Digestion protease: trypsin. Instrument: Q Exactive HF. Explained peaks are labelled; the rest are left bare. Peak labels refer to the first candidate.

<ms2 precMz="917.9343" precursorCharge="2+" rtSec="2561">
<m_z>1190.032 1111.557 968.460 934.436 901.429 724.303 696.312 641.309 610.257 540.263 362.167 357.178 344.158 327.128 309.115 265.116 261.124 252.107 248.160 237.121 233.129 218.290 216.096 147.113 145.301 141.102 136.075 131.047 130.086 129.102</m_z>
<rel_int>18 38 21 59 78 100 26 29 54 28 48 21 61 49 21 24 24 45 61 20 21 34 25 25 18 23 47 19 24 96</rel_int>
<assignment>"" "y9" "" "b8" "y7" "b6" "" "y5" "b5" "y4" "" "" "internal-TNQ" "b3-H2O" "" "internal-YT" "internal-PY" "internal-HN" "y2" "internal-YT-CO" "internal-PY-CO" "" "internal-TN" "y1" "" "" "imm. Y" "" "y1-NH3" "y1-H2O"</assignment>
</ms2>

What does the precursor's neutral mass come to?
It is 1833.854 Da, since (m/z − 1.00728) × 2 gives that value.

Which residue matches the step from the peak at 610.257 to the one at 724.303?
Subtraction gives 114.046, which matches the residue mass of asparagine (N) (114.043).

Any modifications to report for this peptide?
Yes. On the peptide: acetylation on the N-terminus.

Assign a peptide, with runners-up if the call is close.
(ac)-STNQHNPLPYTYETK
Confidence in the match: very strong, 99%